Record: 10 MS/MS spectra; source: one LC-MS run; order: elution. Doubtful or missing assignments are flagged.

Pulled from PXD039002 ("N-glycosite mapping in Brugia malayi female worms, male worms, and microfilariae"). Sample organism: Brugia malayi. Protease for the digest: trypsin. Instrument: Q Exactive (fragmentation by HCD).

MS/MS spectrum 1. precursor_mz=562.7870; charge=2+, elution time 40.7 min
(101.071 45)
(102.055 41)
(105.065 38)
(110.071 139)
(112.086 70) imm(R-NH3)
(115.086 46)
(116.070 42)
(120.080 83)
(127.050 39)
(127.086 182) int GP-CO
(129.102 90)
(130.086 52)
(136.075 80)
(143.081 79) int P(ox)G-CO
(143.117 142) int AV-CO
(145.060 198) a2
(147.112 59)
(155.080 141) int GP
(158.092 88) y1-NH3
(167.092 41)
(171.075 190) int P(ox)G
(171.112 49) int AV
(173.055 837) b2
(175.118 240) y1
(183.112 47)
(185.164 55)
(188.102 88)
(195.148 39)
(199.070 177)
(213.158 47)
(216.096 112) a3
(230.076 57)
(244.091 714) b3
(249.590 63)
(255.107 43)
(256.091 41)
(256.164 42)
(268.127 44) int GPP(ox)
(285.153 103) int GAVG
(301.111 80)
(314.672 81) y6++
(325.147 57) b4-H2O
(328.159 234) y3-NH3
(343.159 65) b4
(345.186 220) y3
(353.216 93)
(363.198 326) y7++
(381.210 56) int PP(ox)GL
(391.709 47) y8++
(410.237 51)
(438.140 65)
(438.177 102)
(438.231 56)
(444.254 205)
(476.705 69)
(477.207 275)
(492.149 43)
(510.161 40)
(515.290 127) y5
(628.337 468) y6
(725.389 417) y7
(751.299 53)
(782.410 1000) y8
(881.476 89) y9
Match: DGAVGPP(ox)GLP(ox)GR
Assignment confidence: 75%
Alternative assignments: something else 25%

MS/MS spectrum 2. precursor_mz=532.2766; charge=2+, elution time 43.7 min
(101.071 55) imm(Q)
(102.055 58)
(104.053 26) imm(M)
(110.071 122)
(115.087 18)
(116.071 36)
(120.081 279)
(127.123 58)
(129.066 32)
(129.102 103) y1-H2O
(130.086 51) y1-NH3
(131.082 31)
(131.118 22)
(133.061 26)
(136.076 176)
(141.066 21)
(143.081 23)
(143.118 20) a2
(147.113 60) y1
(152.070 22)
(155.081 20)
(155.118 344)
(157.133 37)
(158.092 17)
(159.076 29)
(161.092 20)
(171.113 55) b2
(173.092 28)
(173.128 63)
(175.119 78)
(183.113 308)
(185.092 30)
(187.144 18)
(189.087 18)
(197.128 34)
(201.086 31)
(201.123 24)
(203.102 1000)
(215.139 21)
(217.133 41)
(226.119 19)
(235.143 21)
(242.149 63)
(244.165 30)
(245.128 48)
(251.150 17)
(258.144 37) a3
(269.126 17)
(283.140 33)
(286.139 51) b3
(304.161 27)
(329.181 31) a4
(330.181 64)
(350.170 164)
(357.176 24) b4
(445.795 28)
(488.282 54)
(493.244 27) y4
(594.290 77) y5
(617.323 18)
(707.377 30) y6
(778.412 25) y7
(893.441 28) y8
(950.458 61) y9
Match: IGDAITSMQK
Assignment confidence: 90%

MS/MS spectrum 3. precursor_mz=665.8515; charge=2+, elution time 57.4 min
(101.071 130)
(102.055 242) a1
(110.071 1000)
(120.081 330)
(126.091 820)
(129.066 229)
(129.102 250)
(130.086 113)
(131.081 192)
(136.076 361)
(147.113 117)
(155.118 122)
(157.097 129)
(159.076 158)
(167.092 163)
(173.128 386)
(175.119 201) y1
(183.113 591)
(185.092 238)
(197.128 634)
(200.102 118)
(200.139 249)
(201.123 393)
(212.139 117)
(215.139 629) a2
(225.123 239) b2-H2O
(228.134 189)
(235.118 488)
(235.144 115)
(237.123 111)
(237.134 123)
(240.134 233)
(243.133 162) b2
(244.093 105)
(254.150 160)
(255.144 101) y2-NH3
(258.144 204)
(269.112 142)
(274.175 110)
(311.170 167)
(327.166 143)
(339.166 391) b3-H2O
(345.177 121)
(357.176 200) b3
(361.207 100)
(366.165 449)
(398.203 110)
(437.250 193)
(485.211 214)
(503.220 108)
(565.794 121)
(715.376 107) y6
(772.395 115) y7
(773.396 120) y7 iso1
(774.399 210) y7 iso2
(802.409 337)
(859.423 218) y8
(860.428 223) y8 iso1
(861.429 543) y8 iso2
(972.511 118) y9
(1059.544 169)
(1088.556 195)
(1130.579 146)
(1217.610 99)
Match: EINLSGNELSPR isolated at M+2
Assignment confidence: 90%

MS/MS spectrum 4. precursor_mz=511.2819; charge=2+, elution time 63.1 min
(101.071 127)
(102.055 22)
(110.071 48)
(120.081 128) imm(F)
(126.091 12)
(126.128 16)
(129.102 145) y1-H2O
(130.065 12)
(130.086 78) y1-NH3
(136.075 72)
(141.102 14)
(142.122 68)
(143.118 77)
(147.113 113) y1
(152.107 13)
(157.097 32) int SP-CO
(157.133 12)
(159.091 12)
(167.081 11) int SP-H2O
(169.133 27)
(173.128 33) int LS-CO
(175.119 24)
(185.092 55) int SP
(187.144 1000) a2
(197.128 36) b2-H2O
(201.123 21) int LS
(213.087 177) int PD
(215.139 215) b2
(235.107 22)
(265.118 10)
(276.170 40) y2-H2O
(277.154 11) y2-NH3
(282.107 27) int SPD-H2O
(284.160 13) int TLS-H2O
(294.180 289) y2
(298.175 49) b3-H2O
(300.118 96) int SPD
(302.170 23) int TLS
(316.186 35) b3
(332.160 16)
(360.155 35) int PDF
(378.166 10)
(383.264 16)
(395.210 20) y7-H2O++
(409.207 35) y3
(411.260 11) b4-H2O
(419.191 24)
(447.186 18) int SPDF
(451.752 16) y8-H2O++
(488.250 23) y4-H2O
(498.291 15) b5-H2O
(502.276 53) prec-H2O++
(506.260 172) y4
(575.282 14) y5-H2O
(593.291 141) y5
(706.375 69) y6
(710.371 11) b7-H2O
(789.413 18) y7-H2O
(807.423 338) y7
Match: TLTLSPDFK
Assignment confidence: 99%

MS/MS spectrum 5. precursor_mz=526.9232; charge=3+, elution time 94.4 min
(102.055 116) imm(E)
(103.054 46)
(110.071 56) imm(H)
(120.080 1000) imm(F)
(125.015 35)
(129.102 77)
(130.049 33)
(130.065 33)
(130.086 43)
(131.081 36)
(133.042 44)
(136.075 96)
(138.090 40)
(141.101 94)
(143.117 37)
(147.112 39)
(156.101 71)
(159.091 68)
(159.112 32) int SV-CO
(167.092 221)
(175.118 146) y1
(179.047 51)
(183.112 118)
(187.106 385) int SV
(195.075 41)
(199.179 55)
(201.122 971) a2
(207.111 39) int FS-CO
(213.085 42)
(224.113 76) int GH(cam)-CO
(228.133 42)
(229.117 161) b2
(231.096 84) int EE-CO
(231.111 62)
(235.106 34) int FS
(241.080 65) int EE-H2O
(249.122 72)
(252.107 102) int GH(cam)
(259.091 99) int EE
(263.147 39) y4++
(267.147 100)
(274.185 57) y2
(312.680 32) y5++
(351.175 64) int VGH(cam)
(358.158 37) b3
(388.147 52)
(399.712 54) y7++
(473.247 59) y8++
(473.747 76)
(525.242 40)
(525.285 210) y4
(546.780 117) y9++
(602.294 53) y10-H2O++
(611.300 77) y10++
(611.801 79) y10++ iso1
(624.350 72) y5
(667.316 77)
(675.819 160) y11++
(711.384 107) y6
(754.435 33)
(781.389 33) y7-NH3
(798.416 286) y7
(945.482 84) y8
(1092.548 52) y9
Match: DLEEFFSSVGH(cam)VR
Assignment confidence: 75%
Alternative assignments: something else 25%

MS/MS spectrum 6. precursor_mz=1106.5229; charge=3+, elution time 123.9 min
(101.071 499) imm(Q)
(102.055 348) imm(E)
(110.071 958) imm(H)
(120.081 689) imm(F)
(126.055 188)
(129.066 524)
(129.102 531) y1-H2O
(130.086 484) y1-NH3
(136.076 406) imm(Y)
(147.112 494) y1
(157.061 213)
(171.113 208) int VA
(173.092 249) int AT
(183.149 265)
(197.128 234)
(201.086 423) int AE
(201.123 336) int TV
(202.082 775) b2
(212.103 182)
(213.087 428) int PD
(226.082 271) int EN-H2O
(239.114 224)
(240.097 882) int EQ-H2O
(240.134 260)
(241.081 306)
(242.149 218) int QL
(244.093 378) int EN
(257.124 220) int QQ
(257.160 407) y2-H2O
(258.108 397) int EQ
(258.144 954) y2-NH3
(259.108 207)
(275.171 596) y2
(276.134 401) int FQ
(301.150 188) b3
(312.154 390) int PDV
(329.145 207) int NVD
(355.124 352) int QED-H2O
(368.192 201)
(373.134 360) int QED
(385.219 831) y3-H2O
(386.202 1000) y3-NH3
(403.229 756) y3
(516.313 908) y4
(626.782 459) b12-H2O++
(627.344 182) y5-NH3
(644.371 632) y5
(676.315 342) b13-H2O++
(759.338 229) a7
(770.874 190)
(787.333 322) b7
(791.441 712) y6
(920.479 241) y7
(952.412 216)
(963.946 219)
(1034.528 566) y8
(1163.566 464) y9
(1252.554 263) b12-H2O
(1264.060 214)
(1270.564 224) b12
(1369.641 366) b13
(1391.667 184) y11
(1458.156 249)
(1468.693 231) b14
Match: SNVDYAHPDVATVVAEQEDLENEFQLQQK isolated at M+1
Assignment confidence: 50%
Alternative assignments: SNVDYAHPDVATVVAEQ(deam)EDLENEFQLQQK 35%; something else 15%
The 1 Da shift has two readings: isotope or deamidation.

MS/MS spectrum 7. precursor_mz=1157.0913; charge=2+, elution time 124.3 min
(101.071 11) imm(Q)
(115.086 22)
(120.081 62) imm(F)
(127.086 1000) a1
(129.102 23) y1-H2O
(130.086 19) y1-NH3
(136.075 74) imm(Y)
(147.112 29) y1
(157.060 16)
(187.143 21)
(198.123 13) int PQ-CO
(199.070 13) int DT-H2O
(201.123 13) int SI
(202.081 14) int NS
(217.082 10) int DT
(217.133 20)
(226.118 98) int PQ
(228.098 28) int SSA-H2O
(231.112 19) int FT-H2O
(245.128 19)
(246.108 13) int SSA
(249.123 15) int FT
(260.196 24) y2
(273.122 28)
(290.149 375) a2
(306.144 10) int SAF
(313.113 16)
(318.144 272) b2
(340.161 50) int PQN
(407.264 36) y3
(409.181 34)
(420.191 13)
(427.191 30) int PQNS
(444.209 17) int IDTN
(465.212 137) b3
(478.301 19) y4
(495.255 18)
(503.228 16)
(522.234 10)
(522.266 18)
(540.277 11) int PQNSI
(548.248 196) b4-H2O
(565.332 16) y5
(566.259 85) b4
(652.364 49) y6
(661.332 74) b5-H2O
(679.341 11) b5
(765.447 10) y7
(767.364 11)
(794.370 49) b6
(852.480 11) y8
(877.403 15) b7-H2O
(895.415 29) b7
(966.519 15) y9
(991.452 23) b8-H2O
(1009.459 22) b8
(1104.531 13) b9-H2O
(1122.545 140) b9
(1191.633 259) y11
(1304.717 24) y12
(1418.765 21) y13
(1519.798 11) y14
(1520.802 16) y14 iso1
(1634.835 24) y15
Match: (cam)-PYFTIDTNIPQNSISSAFLK
Assignment confidence: 75%
Alternative assignments: something else 25%

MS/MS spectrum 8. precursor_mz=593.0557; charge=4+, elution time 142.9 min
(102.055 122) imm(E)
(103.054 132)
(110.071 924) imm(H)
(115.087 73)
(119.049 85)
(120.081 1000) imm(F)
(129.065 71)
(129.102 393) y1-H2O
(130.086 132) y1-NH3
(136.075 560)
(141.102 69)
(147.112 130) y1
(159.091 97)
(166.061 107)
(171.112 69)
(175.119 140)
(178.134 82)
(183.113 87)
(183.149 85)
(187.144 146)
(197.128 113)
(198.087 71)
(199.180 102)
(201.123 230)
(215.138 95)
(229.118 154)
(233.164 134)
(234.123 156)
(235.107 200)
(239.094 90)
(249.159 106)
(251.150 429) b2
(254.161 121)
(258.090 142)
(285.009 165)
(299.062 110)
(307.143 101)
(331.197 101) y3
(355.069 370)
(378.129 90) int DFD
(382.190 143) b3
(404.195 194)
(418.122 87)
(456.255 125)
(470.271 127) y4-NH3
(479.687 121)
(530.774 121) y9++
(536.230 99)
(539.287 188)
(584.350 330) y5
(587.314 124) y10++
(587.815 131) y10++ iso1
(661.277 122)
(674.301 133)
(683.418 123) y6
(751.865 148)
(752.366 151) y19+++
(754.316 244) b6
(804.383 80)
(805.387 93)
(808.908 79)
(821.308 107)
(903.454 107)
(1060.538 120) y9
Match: LHMEQDLNTLLDFDVPRPSK isolated at M+1
Assignment confidence: 99%

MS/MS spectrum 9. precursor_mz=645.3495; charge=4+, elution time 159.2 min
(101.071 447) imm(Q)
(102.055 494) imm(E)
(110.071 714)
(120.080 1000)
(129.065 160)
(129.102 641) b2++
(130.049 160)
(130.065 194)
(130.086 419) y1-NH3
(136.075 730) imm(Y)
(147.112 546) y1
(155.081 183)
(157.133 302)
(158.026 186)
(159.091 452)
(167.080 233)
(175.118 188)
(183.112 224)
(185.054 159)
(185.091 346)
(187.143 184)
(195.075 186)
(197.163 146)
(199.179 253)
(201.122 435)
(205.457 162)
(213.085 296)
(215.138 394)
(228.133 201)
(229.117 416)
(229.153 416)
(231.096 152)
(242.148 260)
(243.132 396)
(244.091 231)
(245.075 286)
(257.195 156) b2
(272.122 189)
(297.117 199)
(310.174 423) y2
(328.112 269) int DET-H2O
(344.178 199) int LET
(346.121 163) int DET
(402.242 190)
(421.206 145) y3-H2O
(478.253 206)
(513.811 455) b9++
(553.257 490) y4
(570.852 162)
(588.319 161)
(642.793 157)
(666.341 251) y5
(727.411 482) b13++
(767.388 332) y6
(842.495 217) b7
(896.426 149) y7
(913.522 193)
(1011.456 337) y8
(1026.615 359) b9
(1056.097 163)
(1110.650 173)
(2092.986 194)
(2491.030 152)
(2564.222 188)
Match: KKLETELLAIQADLDETLNEYK isolated at M+1
Assignment confidence: 99%

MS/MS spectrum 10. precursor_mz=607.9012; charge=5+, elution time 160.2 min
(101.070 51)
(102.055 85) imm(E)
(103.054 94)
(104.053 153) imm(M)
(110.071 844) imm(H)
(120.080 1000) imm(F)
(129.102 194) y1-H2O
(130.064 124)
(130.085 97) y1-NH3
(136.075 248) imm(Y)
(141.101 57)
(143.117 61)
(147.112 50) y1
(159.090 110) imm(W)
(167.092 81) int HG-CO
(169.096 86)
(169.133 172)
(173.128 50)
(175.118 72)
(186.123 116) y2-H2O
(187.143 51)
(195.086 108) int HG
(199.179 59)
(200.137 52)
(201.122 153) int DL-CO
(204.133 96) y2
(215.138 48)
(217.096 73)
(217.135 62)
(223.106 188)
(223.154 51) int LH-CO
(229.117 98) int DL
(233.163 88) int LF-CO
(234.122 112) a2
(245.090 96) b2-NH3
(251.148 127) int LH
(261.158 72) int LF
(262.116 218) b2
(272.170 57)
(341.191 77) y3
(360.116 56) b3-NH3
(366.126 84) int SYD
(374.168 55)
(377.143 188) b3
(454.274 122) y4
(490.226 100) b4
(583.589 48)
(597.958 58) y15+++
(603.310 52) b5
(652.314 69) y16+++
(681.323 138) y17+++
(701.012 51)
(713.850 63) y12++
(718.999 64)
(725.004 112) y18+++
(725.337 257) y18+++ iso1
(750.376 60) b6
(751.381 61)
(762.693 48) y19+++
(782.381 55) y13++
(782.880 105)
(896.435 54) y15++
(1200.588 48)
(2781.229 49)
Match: NFDLLFLMSYDLHGSWEK(cam)NVDLHGK
Assignment confidence: 50%
Alternative assignments: NFDLLFLMSYDLHGSWE(cam)KNVDLHGK 10%; NFDLLFLMSYDLHGSWEKNVD(cam)LHGK 5%; NFDLLFLMSYDLH(cam)GSWEKNVDLHGK 5%; something else 30%
The peaks do not settle the modification site.